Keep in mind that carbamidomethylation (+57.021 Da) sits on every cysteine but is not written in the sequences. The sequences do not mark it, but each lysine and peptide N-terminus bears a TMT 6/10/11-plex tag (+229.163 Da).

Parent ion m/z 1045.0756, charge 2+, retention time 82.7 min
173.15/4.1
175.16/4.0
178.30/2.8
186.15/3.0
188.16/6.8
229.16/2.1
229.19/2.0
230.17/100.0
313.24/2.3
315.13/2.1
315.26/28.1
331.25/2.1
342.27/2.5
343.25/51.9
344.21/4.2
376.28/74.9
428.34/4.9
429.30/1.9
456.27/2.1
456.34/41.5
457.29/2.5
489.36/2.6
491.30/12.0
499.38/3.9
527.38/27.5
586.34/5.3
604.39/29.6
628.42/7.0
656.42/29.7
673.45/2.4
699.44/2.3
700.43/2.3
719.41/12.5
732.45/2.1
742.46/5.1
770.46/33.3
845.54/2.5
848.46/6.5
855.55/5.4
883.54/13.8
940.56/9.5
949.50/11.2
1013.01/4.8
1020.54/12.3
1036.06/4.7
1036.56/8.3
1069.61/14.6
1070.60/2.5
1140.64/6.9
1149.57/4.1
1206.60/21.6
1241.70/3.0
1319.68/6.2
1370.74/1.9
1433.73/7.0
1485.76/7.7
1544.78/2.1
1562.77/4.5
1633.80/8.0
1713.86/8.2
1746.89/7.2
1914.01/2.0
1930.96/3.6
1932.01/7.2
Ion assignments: y1 +K (376.28), y2 +D (491.30), y3 +L (604.39), y4 +D (719.41), y5 +E (848.46), y6 +T (949.50), y7 +A (1020.54), y8 +E (1149.57), y9 +G (1206.60), y10 +L (1319.68), y11 +N (1433.73), y12 +E (1562.77), y13 +A (1633.80), y14 +L (1746.89), b1 +I (343.25), b2 +L (456.34), b3 +A (527.38), b4 +E (656.42), b5 +N (770.46), b6 +L (883.54), b7 +G (940.56), b8 +E (1069.61), b9 +A (1140.64), b10 +T (1241.70), b11 +E (1370.74), b12 +D (1485.76), b14 +LD (1713.86), y12-H2O (1544.78), a1 (315.26), a2 (428.34), a3 (499.38), a4 (628.42), a5 (742.46), a6 (855.55), p-H2O²⁺ (1036.06), p-NH3²⁺ (1036.56), AEN internal (315.13), cleaved tag (230.17)
Likeliest peptide: ILAENLGEATEDLDK, probability 0.99
Chemical formula: C85[13C]8H155N19[15N]2O32 | Calculated monoisotopic mass: 2088.1356 Da | Backbone bonds with an ion: 14 of 14 | From protein: Intermembrane lipid transfer protein VPS13C (Vps13c, Q8BX70) | Taxon: Mus musculus

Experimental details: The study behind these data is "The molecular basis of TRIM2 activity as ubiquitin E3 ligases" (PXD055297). Species listed for the study: Homo sapiens and Mus musculus. Sample details: method: TMT isobaric labelling, high pH reversed-phase fractionation, nanoLC-MS/MS DDA; fraction: fraction 10. Digestion of the proteins employed trypsin. MS/MS fragmentation: HCD.